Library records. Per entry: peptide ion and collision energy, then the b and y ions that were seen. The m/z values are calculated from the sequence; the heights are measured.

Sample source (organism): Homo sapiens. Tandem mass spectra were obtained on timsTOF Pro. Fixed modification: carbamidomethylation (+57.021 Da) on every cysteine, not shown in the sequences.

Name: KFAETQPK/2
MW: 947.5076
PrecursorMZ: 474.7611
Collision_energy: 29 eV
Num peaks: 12
244.166 477 y2
276.171 378 b2
347.208 549 b3
372.224 108 y3
473.272 387 y4
476.250 945 b4
577.298 108 b5
602.314 639 y5
673.352 828 y6
705.357 666 b6
802.409 711 b7
820.420 999 y7

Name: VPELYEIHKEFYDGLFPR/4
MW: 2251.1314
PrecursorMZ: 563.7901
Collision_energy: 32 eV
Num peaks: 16
272.172 999 y2
326.171 913 b3
419.240 559 y3
491.256 516 b8++
507.756 462 y8++
532.324 634 y4
572.277 290 y9++
589.346 913 y5
704.373 226 y6
731.361 118 b6
761.396 473 y12++
844.445 516 b7
867.436 709 y7
981.504 817 b8
1014.504 516 y8
1143.547 279 y9

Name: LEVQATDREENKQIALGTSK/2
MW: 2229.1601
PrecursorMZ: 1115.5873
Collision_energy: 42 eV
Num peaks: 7
392.214 999 y4
505.298 877 y5
576.335 122 y6
757.373 144 b7
817.478 111 y8
1042.516 111 b9
1059.616 389 y10

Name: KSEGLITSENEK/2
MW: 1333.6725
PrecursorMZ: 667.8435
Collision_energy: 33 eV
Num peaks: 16
216.134 999 b2
345.177 650 b3
390.198 507 y3
515.282 967 b5
519.241 777 y4
606.273 666 y5
628.366 587 b6
707.321 714 y6
729.414 190 b7
820.405 729 y7
933.489 349 y8
945.489 380 b9
990.510 206 y9
1119.553 507 y10
1188.574 587 b11
1206.585 159 y11

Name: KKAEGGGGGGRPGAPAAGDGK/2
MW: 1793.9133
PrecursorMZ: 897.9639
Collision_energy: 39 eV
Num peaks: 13
328.234 661 b3
376.183 691 y4
447.220 397 y5
457.277 999 b4
514.298 543 b5
518.257 397 y6
571.320 353 b6
615.310 749 y7
840.421 162 y10
955.507 617 b11
1180.618 162 b14
1338.651 455 y17
1538.731 397 y19

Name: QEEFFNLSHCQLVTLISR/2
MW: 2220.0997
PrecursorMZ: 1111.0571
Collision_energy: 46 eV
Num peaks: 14
375.235 597 y3
387.151 209 b3
488.319 671 y4
534.219 999 b4
589.367 984 y5
681.288 820 b5
688.435 373 y6
795.331 149 b6
908.415 313 b7
1089.609 805 y9
1132.506 432 b9
1226.667 790 y10
1313.699 194 y11
1540.826 641 y13